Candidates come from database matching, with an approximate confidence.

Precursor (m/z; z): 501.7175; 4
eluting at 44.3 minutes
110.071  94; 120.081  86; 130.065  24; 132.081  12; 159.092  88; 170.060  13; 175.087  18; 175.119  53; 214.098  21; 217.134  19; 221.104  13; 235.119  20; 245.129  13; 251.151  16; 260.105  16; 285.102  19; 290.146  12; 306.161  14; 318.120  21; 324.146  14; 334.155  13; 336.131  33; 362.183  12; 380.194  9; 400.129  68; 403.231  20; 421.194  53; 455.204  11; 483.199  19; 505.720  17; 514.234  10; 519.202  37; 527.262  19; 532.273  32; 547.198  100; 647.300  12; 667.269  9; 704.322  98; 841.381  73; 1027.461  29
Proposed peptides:
1. HM[Oxidation]DFPFWWHGDEIDR, almost certain
Formula: C93H118N24O25S; Mass error: -0.6 ppm; Share of listed intensity explained: 82%; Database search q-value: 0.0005; Neutral mass: 2002.841 Da; Order not shown by the fragments: H1-M2, P5-W7
Marked peaks:
b4+	547.198
y6+	704.322
Imm-H	110.071
Imm-W	159.092
Imm-F	120.081
y7+	841.381
b3+	400.129
y1+	175.119
y7++	421.194
a4+	519.202
b3-CH4SO+	336.131
y4+	532.273
y8+	1027.461
y3+	403.231
b2+	285.102
internal-FP-CO	217.134
b4-CH4SO+	483.199
y8-NH3++	505.720
internal-WH	324.146
internal-FW-CO	306.161
internal-FW	334.155
b2-CH4SO+	221.104
internal-FP	245.129
y5+	647.300
y2+	290.146
y8++	514.234

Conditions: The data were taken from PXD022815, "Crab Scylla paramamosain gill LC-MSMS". The sample under study is from Scylla paramamosain. Cleavage enzyme: trypsin. Tandem mass spectra were obtained on Orbitrap Fusion Lumos by means of HCD fragmentation.